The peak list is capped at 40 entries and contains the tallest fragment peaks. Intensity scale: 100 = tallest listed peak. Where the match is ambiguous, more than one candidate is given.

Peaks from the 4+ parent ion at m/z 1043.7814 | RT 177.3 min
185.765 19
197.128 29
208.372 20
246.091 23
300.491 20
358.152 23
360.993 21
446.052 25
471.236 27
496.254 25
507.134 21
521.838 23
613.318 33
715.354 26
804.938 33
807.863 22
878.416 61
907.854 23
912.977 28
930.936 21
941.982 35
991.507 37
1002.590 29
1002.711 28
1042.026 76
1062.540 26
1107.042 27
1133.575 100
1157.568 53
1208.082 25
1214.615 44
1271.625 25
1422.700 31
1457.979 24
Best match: YHGLPFYIAAPVSTIDITMAEGSEIPIEERNPDELRK - 90%
Mods: none
Chemical formula: C187H291N47O59S
Theoretical neutral mass: 4171.0936 Da
Explained intensity: 51%
Bond coverage: 12 of 36
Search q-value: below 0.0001
Source protein: Methylthioribose-1-phosphate isomerase (mtnA, Q8KBH1)
Taxon: Chlorobaculum tepidum
Explained peaks: {"int PV": 197.128, "b3+": 358.152, "b4+": 471.236, "b8++": 496.254, "int PVSTID": 613.318, "b6+": 715.354, "y13++": 804.938, "b7+": 878.416, "y15++": 912.977, "b8+": 991.507, "b9+": 1062.540, "y19++": 1107.042, "b10+": 1133.575, "y20++": 1157.568, "y22++": 1271.625}

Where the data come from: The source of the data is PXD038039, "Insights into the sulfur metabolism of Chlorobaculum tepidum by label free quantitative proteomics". The origin of the sample is Chlorobaculum tepidum TLS. Sample conditions: material: whole cell lysate; time: 20 hours post incubation. Digestion: trypsin. Dissociation method: HCD.